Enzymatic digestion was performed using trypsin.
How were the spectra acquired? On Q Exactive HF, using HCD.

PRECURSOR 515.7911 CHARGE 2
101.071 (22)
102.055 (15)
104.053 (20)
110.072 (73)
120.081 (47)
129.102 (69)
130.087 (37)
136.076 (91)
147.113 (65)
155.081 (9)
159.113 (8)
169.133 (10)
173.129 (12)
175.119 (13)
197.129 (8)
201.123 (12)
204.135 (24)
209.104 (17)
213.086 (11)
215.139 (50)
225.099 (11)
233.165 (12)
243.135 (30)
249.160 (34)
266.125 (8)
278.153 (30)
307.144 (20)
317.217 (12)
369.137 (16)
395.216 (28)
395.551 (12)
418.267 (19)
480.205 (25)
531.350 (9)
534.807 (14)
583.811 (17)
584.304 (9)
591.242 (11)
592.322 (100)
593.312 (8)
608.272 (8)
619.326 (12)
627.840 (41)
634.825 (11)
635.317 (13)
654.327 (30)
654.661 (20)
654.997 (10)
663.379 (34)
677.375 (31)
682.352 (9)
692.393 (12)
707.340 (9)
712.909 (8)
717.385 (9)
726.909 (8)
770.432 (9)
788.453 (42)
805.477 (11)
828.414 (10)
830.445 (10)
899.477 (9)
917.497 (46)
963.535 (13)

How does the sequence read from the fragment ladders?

At charge 2+, a precursor m/z of 515.7911 gives a neutral mass of 1029.568 Da.

y series | from C-terminus | start H2O + H+ (19.018):
y1 147.113: +128.095 = K
y2 204.135: +57.022 = G
y3 317.217: +113.082 = L/I
y4 418.267: +101.050 = T
y5 531.350: +113.083 = L/I
y7 788.453: +257.103 = a gap (could be A + W, or E + Q, in either order)
y8 917.497: +129.044 = E
Interval from the last y ion to the full peptide (MH+): 113.08 = L/I

Result: LE[gap 257.103]LTLGK, incomplete where a mass is shown. Read L as L or I.

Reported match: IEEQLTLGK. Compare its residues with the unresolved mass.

Gap 257.103 -> EQ (257.101)
Whole peptide: calculated 1029.571 Da, measured 1029.568.

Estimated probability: 0.90
Fragment annotation: 147.113 [y1], 204.135 [y2], 317.217 [y3], 418.267 [y4], 531.350 [y5], 788.453 [y7], 917.497 [y8], 243.135 [b2], 129.102 [y1-H2O], 130.087 [y1-NH3], 201.123 [y4-NH3 2+], 899.477 [y8-H2O], 215.139 [a2], 101.071 [imm. Q], 102.055 [imm. E]